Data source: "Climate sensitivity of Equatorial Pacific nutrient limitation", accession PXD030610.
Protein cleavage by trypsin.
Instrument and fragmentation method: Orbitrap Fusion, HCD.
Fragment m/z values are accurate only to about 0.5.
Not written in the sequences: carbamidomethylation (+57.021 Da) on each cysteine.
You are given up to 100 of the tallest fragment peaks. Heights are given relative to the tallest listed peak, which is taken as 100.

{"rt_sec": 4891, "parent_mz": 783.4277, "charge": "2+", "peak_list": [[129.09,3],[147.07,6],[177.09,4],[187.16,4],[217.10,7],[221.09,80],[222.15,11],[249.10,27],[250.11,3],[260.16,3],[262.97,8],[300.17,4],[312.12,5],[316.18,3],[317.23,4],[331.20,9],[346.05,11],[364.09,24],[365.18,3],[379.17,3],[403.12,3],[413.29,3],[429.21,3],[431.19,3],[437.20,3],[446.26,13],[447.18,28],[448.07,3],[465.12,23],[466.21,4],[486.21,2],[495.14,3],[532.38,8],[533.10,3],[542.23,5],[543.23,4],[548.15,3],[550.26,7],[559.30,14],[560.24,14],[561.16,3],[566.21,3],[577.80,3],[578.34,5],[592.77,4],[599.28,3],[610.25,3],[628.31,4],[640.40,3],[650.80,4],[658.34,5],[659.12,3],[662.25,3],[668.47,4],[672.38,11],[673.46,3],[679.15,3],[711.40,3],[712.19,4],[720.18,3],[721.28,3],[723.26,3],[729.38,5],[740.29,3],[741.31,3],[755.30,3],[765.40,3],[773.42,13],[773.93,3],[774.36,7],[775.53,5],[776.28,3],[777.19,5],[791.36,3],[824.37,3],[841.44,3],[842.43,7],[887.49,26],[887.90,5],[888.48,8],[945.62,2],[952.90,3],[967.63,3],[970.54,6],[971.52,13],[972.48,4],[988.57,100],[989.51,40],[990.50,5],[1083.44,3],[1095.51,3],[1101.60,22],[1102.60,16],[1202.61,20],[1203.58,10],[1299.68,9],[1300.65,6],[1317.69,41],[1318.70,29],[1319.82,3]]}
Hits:
* TFDTITNTILDALK (99%)
Modifications: none | Molecular formula: C70H116N16O24 | Calculated monoisotopic mass: 1564.8348 Da | Precursor error: +3.8 ppm | Explained intensity: 73% | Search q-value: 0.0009 | Neutral mass: 1564.841 Da
Fragment assignments:
147.07 y1
260.16 y2
331.20 y3
446.26 y4
559.30 y5
672.38 y6
773.42 y7
887.49 y8
988.57 y9
1101.60 y10
1202.61 y11
1317.69 y12
249.10 b2
364.09 b3
465.12 b4
578.34 b5
129.09 y1-H2O
429.21 y4-NH3
970.54 y9-H2O
971.52 y9-NH3
1299.68 y12-H2O
346.05 b3-H2O
447.18 b4-H2O
560.24 b5-H2O
776.28 b7-NH3
221.09 a2
437.20 a4
550.26 a5
365.18 b3 iso1
448.07 b4-H2O iso1
466.21 b4 iso1
561.16 b5-H2O iso1
673.46 y6 iso1
972.48 y9-NH3 iso1
989.51 y9 iso1
1102.60 y10 iso1
1203.58 y11 iso1
1318.70 y12 iso1